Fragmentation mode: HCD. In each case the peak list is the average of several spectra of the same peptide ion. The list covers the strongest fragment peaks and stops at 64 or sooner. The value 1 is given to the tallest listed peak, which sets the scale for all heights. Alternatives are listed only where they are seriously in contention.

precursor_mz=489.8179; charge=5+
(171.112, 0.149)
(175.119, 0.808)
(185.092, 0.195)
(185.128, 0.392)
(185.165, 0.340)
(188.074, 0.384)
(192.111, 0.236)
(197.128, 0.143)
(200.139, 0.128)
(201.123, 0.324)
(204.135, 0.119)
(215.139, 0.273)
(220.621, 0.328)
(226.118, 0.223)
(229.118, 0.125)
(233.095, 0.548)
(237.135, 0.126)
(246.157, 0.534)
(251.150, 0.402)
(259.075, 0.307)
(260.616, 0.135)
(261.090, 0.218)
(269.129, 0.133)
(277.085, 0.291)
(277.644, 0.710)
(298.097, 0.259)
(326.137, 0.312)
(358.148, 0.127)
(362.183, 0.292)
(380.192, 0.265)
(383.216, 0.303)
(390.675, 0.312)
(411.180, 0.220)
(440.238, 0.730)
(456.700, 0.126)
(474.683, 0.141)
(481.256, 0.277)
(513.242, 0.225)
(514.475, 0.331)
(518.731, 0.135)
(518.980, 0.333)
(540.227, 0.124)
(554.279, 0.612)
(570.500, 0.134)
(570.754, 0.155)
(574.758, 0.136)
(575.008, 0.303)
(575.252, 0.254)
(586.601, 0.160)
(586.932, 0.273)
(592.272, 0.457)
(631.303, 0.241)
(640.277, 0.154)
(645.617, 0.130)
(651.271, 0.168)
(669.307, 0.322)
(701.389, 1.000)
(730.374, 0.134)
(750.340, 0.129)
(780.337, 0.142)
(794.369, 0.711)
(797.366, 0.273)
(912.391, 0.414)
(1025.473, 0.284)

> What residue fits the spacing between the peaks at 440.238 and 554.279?
The peaks are 114.041 apart, matching asparagine (N) with residue mass 114.043.

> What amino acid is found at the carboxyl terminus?
It is arginine (R).

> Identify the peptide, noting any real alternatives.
{"MELHC(cam)PQC(cam)QHVLDQDNGHAR": "almost certain"}

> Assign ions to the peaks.
175.119: y1
246.157: y2
383.216: y3
192.111: y3++
440.238: y4
220.621: y4++
554.279: y5
277.644: y5++
669.307: y6
797.366: y7
912.391: y8
456.700: y8++
1025.473: y9
513.242: y9++
631.303: y11++
592.272: y15+++
645.617: y16+++
261.090: b2
269.129: y5-NH3++
780.337: y7-NH3
390.675: y7-NH3++
233.095: a2
201.123: int(LD-CO)
226.118: int(PQ)
229.118: int(LD)
237.135: int(HV)
251.150: int(LH)
298.097: int(HC(cam))
362.183: int(ELH-H2O)
380.192: int(ELH)
411.180: int(LHC(cam))
540.227: int(ELHC(cam))
651.271: int(PQC(cam)QH)
750.340: int(PQC(cam)QHV)

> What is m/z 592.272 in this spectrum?
m/z 592.272 is identified as y15+++, representing the last 15 residues (PQCQHVLDQDNGHAR), charge 3+.